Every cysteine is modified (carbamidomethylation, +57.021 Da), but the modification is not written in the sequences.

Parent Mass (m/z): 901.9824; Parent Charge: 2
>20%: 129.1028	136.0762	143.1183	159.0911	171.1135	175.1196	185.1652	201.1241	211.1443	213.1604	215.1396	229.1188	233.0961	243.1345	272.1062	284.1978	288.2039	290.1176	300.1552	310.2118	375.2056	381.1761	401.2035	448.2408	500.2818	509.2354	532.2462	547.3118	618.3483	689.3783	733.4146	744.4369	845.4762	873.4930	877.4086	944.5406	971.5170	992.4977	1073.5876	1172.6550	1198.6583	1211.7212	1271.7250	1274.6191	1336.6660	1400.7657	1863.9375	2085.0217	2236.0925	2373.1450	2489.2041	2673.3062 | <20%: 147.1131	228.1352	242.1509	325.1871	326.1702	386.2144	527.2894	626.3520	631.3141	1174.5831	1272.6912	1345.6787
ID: MTGLEVVEVNIAVSDVK - 99%
Modified residues: none; Calculated monoisotopic mass: 1801.9496 Da; Error: +0.4 ppm; Bonds covered: 12 of 16; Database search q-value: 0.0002; Source protein: Alkaline shock protein 23 (SRIMR7_31900, A0ABY3Z9P9); Position in protein: 128-144; Organism: Streptomyces rimosus
Fragment annotation: y1-H2O = 129.1028, y1 = 147.1131, b2 = 233.0961, b3-H2O = 272.1062, IAV internal = 284.1978, b3 = 290.1176, GLE internal = 300.1552, TGLE internal = 401.2035, y4 = 448.2408, b5 = 532.2462, y5 = 547.3118, y6 = 618.3483, b6 = 631.3141, y8 = 845.4762, y9 = 944.5406, y10 = 1073.5876, y11 = 1172.6550, y12 = 1271.7250, y13 = 1400.7657

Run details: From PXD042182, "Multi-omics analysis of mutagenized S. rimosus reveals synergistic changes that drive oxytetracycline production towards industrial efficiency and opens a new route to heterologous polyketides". Species sampled: Streptomyces rimosus subsp. rimosus. The sample: material: cells. Protein digestion was performed with trypsin. Instrument | Q Exactive HF. Fragment m/z values are singly charged equivalents where a charge could be assigned, and as recorded otherwise.